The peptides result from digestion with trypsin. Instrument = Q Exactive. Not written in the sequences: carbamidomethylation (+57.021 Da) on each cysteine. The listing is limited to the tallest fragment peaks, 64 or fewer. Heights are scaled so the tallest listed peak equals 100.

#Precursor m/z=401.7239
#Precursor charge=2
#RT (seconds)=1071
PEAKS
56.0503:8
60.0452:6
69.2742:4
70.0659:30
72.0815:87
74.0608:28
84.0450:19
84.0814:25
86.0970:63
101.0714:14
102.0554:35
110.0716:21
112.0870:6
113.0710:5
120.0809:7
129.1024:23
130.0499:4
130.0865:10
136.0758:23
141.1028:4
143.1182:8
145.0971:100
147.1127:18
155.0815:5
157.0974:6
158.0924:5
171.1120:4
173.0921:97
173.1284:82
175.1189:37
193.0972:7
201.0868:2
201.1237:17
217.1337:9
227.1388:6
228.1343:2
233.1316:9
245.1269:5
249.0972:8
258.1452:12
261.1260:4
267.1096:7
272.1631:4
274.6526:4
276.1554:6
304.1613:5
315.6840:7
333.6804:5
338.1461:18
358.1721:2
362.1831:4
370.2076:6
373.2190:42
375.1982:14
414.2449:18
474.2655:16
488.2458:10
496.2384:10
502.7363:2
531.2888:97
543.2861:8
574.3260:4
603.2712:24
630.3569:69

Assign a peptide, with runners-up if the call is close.
TAVGVAER (high, 99%)

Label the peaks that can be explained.
175.1189: y1, 304.1613: y2, 375.1982: y3, 474.2655: y4, 531.2888: y5, 630.3569: y6, 315.6840: y6++, 173.0921: b2, 272.1631: b3, 158.0924: y1-NH3, 358.1721: y3-NH3, 155.0815: b2-H2O, 74.0608: a1, 145.0971: a2, 129.1024: VG-CO internal, 143.1182: AV-CO internal, 157.0974: VG internal, 171.1120: AV internal, 201.0868: AE internal, 228.1343: AVG internal, 72.0815: imm(V), 84.0450: imm(E-H2O), 102.0554: imm(E), 112.0870: imm(R-NH3)

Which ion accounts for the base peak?
m/z 145.0971 is labelled a2, which refers to the first 2 residues (TA), charge 1+, minus CO.

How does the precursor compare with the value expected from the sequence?
Against the calculated m/z of 401.7245, the error is -1.5 ppm.